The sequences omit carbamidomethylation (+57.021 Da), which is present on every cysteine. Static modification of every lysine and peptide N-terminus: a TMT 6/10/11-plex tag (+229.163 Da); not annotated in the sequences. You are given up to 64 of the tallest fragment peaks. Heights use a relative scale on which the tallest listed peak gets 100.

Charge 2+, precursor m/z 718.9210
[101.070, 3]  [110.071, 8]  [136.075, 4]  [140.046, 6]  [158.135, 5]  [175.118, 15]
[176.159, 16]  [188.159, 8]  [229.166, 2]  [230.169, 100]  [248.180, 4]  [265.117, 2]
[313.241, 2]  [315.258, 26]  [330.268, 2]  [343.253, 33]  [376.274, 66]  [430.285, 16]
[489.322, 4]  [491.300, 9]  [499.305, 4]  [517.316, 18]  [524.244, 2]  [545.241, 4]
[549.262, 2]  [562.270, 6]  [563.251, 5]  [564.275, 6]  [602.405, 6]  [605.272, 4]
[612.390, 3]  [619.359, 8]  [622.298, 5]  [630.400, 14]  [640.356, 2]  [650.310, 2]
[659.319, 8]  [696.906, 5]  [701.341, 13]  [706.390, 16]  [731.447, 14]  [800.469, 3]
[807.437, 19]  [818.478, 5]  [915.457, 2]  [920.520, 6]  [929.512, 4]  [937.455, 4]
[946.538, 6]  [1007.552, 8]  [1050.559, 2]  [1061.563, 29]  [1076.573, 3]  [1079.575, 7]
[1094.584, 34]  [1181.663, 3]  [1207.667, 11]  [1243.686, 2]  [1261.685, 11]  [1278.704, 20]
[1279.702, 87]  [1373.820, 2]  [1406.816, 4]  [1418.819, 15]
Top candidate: ISSLTSQDK
Confidence in the match: 0.99
Modified residues: only the fixed ones
Precursor mass error: -0.9 ppm
Intensity explained: 59%
Cleavages seen: 8 of 8
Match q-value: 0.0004
Taxon: Nematostella vectensis
Neutral mass: 1435.827 Da
Residues whose order the peaks leave open: none
Assignments: whole tag (230.169), y1+ (376.274), y8+ (1094.584), b1+ (343.253), b8+ (1061.563), a1+ (315.258), y5+ (807.437), b3+ (517.316), y4+ (706.390), b2+ (430.285), b4+ (630.400), b5+ (731.447), y2+ (491.300), y7+ (1007.552), y3+ (619.359), a4+ (602.405), y6+ (920.520), b7+ (946.538), b6+ (818.478), a3+ (489.322), b7-NH3+ (929.512), b3-H2O+ (499.305), y8-H2O+ (1076.573), b6-H2O+ (800.469), b4-H2O+ (612.390), imm. Q (101.070)

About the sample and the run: Sample species: Nematostella vectensis. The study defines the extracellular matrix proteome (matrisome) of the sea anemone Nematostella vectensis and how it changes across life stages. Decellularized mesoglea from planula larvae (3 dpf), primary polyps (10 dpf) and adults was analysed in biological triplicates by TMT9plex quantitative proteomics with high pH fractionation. The sample: material: decellularized mesoglea (extracellular matrix). Enzymatic digestion was performed using trypsin. Spectra from Q Exactive.